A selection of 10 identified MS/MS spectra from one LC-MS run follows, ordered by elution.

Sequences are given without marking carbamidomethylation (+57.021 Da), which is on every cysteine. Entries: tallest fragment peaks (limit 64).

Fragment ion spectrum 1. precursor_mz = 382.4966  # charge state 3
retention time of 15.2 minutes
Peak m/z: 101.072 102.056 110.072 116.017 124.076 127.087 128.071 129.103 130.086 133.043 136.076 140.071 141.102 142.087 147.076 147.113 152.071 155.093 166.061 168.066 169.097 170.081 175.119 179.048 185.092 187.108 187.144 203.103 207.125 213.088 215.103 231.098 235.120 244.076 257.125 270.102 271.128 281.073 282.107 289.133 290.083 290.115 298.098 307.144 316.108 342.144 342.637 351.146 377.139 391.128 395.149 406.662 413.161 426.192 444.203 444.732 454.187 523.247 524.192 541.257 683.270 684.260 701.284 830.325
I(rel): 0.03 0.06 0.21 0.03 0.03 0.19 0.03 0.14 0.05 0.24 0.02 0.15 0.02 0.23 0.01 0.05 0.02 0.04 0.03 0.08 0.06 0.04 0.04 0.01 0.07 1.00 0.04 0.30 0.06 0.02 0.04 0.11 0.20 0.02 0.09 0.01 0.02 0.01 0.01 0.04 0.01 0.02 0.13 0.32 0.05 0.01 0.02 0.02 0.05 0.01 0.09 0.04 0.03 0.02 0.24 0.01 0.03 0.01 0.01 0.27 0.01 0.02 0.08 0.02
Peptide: DVTECPHCK
Conf.: very high
Modified residues: only the fixed ones | Explained intensity: 72% | Bonds covered: 7 of 8 | Observed mass: 1144.468 Da | Residues whose order the peaks leave open: D1-V2
Annotated peaks:
E immonium 102.056
H immonium 110.072
y1-H2O 129.103
y1-NH3 130.086
C(cam) immonium 133.043
y1 147.113
a2 187.108
TE-CO internal 203.103
PH-CO internal 207.125
TE-H2O internal 213.088
b2 215.103
TE internal 231.098
PH internal 235.120
HC-CO internal 270.102
y4 2+ 271.128
y2-H2O 289.133
EC internal 290.083
y2-NH3 290.115
HC internal 298.098
y2 307.144
y5-NH3 2+ 342.637
y5 2+ 351.146
TEC internal 391.128
CPH internal 395.149
y6-H2O 2+ 406.662
y3-H2O 426.192
y3 444.203
y4-H2O 523.247
ECPH internal 524.192
y4 541.257
b6-H2O 684.260
y5 701.284
y6 830.325

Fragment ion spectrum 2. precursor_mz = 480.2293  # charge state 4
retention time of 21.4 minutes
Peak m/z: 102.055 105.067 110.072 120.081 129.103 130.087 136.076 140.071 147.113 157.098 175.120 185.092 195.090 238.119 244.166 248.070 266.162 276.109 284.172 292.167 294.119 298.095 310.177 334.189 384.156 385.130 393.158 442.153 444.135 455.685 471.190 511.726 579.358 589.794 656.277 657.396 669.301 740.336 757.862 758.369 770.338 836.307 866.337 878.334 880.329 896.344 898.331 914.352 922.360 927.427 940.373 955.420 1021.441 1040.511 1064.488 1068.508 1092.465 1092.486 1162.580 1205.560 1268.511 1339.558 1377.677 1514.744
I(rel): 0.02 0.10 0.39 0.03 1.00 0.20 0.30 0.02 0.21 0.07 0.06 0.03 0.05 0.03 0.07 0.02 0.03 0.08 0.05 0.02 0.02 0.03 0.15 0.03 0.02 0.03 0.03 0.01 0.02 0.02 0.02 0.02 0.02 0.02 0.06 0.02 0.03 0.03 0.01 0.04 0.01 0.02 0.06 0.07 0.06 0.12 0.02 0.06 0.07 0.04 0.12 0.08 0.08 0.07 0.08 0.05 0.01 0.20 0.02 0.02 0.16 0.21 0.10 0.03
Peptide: GVSCHGSAPERGDNAIYK
Conf.: high
Modified residues: only the fixed ones | Explained intensity: 52% | Bonds covered: 6 of 17 | Observed mass: 1916.888 Da | Residues whose order the peaks leave open: G1-V2, S3-C4, G6-A8, P9-I16
Annotated peaks:
E immonium 102.055
H immonium 110.072
a2 129.103
y1-NH3 130.087
Y immonium 136.076
y1 147.113
b2 157.098
HG internal 195.090
SC internal 248.070
y2-H2O 292.167
CH internal 298.095
y2 310.177
SCH internal 385.130
SCHG internal 442.153
PERGDN internal 669.301
y10 1162.580
y13 1377.677
y14 1514.744

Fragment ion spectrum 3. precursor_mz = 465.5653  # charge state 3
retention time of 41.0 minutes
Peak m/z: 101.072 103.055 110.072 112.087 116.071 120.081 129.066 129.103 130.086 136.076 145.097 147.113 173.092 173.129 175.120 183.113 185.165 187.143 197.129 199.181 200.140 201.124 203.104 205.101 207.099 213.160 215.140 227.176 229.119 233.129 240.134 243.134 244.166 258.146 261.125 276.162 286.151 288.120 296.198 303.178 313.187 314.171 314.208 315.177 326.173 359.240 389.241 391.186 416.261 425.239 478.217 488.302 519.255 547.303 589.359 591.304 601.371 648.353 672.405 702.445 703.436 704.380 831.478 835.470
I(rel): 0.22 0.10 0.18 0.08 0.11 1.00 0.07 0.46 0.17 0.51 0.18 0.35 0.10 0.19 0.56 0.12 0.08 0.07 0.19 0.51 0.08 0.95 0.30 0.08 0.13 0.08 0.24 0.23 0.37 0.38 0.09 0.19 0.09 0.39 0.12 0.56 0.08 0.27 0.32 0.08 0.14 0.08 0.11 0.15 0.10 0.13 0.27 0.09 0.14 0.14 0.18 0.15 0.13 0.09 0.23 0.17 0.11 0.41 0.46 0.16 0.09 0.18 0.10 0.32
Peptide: TADMQTVTMIQR
Conf.: high
Modified residues: none | Explained intensity: 15% | Bonds covered: 7 of 11 | Observed mass: 1393.674 Da | Residues whose order the peaks leave open: T1-A2, M4-V7
Annotated peaks:
Q immonium 101.072
R-NH3 immonium 112.087
a2 145.097
b2 173.092
y1 175.120
y2-NH3 286.151
b3 288.120
y2 303.178
y3 416.261
y4 547.303
y5 648.353
Likely also present: VEITVLEK, 2+, precursor 465.78. Ions: y1 147.113, b2 229.119, y3 389.241, y5 589.359, y6 702.445, y7 831.478

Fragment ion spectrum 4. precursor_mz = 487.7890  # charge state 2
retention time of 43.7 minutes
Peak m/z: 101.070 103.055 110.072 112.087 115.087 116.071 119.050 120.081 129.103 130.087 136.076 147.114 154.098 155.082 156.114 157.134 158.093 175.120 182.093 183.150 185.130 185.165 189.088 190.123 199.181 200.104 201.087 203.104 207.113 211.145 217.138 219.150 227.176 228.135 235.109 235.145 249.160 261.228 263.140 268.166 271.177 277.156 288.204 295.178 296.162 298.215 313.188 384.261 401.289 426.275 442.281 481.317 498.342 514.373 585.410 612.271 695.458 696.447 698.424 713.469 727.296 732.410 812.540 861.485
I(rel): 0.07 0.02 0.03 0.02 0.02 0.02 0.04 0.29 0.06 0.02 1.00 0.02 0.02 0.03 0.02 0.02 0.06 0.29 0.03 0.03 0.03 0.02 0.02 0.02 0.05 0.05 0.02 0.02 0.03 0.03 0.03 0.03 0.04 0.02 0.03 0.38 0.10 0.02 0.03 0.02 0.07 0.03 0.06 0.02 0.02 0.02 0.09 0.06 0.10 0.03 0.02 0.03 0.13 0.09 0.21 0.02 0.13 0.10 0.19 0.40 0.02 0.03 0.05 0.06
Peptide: IYAEPLLR
Conf.: very high
Modified residues: none | Explained intensity: 48% | Bonds covered: 6 of 7 | Observed mass: 973.563 Da | Residues whose order the peaks leave open: A3-E4
Annotated peaks:
R-NH3 immonium 112.087
Y immonium 136.076
y1-NH3 158.093
y1 175.120
PL-CO internal 183.150
LL-CO internal 199.181
AE internal 201.087
YA-CO internal 207.113
PL internal 211.145
LL internal 227.176
YA internal 235.109
a2 249.160
y2-NH3 271.177
b2 277.156
y2 288.204
y3-NH3 384.261
y3 401.289
y4-NH3 481.317
y4 498.342
y6 698.424
y7 861.485
Likely also present: YVQAILIR, 2+, precursor 488.31. Ions: b2 263.140, y4 514.373, y5 585.410, y6 713.469, y7 812.540

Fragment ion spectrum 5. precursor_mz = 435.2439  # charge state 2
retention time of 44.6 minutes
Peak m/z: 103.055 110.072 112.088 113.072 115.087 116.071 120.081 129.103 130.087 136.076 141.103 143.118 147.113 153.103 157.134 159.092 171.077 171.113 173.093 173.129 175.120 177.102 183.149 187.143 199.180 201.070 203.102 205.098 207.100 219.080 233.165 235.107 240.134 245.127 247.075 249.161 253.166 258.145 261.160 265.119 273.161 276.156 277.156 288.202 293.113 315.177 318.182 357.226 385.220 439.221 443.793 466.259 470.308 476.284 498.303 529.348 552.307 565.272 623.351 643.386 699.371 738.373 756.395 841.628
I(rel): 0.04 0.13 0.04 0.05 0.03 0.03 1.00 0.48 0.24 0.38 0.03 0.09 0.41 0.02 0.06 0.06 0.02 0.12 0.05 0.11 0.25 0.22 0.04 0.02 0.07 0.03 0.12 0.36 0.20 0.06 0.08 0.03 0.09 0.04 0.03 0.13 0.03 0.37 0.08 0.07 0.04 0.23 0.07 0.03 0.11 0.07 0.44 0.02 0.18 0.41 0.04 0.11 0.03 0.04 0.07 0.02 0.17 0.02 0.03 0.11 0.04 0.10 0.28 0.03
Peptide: IGFLYEK
Conf.: very high
Modified residues: none | Explained intensity: 69% | Bonds covered: 6 of 6 | Observed mass: 868.473 Da | Residues whose order the peaks leave open: none
Annotated peaks:
F immonium 120.081
y1-H2O 129.103
y1-NH3 130.087
Y immonium 136.076
a2 143.118
y1 147.113
b2-H2O 153.103
b2 171.113
GF-CO internal 177.102
GF internal 205.098
FL-CO internal 233.165
LY-CO internal 249.161
y2-H2O 258.145
FL internal 261.160
YE-CO internal 265.119
y2 276.156
LY internal 277.156
YE internal 293.113
b3 318.182
y3 439.221
y4 552.307
y5 699.371
y6 756.395

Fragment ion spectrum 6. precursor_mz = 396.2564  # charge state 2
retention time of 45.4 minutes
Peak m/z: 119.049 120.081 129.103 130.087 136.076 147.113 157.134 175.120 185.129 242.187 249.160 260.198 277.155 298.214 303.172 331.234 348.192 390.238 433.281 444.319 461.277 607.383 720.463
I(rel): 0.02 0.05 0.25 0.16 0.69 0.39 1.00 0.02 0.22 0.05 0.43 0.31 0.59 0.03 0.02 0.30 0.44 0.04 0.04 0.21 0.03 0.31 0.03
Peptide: ALYLALK
Conf.: very high
Modified residues: none | Explained intensity: 98% | Bonds covered: 6 of 6 | Observed mass: 790.498 Da | Residues whose order the peaks leave open: none
Annotated peaks:
y1-H2O 129.103
y1-NH3 130.087
Y immonium 136.076
y1 147.113
a2 157.134
b2 185.129
y2-H2O 242.187
LY-CO internal 249.160
y2 260.198
LY internal 277.155
LAL internal 298.214
y3 331.234
b3 348.192
LYL internal 390.238
a4 433.281
y4 444.319
b4 461.277
y5 607.383
y6 720.463

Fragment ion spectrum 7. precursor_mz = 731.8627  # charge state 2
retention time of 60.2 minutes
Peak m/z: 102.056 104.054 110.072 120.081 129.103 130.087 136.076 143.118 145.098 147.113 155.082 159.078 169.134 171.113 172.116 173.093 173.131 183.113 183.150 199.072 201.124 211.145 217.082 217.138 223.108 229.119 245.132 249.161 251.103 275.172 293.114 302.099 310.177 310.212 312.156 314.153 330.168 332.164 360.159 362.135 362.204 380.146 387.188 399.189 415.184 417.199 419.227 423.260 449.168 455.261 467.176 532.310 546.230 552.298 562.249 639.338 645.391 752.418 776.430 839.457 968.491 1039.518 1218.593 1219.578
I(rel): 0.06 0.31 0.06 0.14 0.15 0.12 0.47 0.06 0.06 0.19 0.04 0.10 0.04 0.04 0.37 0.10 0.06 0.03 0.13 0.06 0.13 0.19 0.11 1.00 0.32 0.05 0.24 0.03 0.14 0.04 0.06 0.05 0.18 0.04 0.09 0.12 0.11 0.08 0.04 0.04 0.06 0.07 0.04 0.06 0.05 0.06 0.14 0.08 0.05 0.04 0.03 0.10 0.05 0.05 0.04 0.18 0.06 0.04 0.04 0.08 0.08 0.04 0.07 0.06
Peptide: MLSYESISELYK
Conf.: very high
Modified residues: none | Explained intensity: 67% | Bonds covered: 10 of 11 | Observed mass: 1461.711 Da | Residues whose order the peaks leave open: M1-L2
Annotated peaks:
E immonium 102.056
M immonium 104.054
y1-H2O 129.103
y1-NH3 130.087
Y immonium 136.076
y1 147.113
LS-CO internal 173.131
LS-H2O internal 183.113
ES-H2O internal 199.072
LS internal 201.124
ES internal 217.082
a2 217.138
SY-CO internal 223.108
b2 245.132
SY internal 251.103
YE internal 293.114
y2 310.177
ESI-H2O internal 312.156
b3-H2O 314.153
ESI internal 330.168
b3 332.164
SYE-H2O internal 362.135
SYE internal 380.146
ESIS internal 417.199
y3 423.260
SYES internal 467.176
y4 552.298
y5 639.338
y6 752.418
y7 839.457
y8 968.491
y10 1218.593
Likely also present: TGLDADIMIIGSGAK, 2+, precursor 731.39. Ions: b2 159.078, y3 275.172, y4 362.204, b4 387.188, y5 419.227, y6 532.310, y7 645.391, y8 776.430

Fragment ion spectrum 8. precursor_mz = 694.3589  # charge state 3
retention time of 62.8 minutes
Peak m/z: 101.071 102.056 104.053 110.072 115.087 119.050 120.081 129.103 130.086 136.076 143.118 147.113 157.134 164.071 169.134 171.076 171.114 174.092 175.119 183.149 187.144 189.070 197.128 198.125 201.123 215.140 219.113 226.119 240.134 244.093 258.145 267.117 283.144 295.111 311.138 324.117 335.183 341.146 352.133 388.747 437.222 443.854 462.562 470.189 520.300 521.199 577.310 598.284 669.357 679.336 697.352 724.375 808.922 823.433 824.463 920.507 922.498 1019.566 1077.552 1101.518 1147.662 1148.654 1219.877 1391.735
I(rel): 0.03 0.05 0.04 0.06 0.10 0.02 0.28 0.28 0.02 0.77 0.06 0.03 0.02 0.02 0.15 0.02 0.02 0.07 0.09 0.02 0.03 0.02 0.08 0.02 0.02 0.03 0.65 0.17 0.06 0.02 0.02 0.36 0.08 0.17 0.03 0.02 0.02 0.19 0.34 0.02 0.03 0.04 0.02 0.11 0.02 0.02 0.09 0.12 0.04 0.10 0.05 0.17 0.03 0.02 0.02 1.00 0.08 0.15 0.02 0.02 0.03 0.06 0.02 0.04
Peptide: YMGLPQDEKVPVFGMITR
Conf.: very high
Modified residues: none | Explained intensity: 72% | Bonds covered: 12 of 17 | Observed mass: 2080.055 Da | Residues whose order the peaks leave open: Y1-M2, P5-Q6, D7-E8, M15-T17
Annotated peaks:
Q immonium 101.071
E immonium 102.056
M immonium 104.053
F immonium 120.081
Y immonium 136.076
GL-CO internal 143.118
VP-CO internal 169.134
GL internal 171.114
y1 175.119
IT-CO internal 187.144
MG internal 189.070
VP internal 197.128
PQ-CO internal 198.125
IT internal 215.140
PQ internal 226.119
EK-H2O internal 240.134
QD internal 244.093
EK internal 258.145
a2 267.117
b2 295.111
PQD internal 341.146
b3 352.133
PQDE internal 470.189
y4 520.300
y5 577.310
PQDEK internal 598.284
b12 2+ 679.336
PQDEKV internal 697.352
y6 724.375
y14 2+ 808.922
y7 823.433
y8 920.507
y9 1019.566
y10 1147.662
y12 1391.735

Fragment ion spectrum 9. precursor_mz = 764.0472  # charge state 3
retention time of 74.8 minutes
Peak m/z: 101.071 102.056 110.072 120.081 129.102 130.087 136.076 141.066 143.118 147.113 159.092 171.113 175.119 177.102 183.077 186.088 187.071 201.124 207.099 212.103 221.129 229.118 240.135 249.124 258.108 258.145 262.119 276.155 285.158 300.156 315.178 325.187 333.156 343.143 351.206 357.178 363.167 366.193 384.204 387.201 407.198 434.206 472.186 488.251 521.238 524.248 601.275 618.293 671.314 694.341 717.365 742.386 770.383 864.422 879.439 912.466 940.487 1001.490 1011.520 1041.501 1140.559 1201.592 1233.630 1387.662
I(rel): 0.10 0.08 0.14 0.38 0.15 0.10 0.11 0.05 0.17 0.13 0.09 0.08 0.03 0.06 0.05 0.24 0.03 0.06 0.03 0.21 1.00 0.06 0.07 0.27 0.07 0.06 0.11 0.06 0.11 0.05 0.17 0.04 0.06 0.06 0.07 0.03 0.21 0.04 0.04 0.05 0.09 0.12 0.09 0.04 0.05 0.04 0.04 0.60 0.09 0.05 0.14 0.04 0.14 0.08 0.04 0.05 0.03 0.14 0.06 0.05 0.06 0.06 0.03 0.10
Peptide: TFNAVEAGIGESLHFVPNMEK
Conf.: very high
Modified residues: none | Explained intensity: 80% | Bonds covered: 14 of 20 | Observed mass: 2289.120 Da | Residues whose order the peaks leave open: T1-F2, E6-I9, G10-E11, S12-L13
Annotated peaks:
E immonium 102.056
H immonium 110.072
F immonium 120.081
y1-H2O 129.102
y1-NH3 130.087
AV-CO internal 143.118
y1 147.113
AV internal 171.113
NA internal 186.088
GE internal 187.071
SL internal 201.124
PN internal 212.103
a2 221.129
VE internal 229.118
b2 249.124
EAG internal 258.108
y2-H2O 258.145
FN internal 262.119
y2 276.155
NAV internal 285.158
AVE internal 300.156
FNA internal 333.156
PNM internal 343.143
VEAG internal 357.178
b3 363.167
HFV internal 384.204
y3 407.198
b4 434.206
PNME internal 472.186
y4 521.238
y5-NH3 601.275
y5 618.293
y12 2+ 694.341
y6 717.365
y14-H2O 2+ 770.383
y7 864.422
y16 2+ 879.439
y8 1001.490
y10 1201.592
y12 1387.662

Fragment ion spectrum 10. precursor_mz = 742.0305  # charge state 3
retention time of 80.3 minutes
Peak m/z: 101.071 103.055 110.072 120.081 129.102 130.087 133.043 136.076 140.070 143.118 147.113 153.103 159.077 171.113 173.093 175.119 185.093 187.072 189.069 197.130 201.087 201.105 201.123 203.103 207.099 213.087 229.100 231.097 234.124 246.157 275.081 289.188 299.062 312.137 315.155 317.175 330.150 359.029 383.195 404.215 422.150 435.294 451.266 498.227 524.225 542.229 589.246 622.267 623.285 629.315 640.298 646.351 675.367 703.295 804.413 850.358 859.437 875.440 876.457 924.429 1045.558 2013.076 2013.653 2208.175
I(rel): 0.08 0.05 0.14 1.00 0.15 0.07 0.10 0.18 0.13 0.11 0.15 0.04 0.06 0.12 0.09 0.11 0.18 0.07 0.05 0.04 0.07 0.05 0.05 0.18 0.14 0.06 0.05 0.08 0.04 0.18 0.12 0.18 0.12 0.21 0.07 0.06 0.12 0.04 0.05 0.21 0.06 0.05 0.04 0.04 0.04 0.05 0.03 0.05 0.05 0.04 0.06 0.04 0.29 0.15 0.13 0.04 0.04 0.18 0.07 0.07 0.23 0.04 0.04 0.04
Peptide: ETPMTVCNFVGLAEGTLDAAK
Conf.: high
Modified residues: only the fixed ones | Explained intensity: 65% | Bonds covered: 9 of 20 | Observed mass: 2223.070 Da | Residues whose order the peaks leave open: E1-T2, P3-N8, F9-V10, G11-L12, G15-L17
Annotated peaks:
F immonium 120.081
y1-H2O 129.102
y1-NH3 130.087
C(cam) immonium 133.043
GL-CO internal 143.118
y1 147.113
GT internal 159.077
GL internal 171.113
AE-CO internal 173.093
EG internal 187.072
AE internal 201.087
PM-CO internal 201.105
y2-NH3 201.123
a2 203.103
b2-H2O 213.087
PM internal 229.100
b2 231.097
CN internal 275.081
y3 289.188
TPM-H2O internal 312.137
TPM internal 330.150
y4 404.215
CNF internal 422.150
b5-H2O 542.229
PMTVC internal 589.246
y13 2+ 646.351
y7 675.367
PMTVCN internal 703.295
y8 804.413
y9 875.440
y11 1045.558

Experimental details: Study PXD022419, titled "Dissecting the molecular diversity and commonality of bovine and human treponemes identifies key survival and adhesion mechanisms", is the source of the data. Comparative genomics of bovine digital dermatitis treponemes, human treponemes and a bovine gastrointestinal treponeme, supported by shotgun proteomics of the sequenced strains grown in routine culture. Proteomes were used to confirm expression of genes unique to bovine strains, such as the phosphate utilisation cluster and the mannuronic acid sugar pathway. Conditions of this sample: material: cell pellet. The protease used was trypsin. Analysis was carried out on Q Exactive.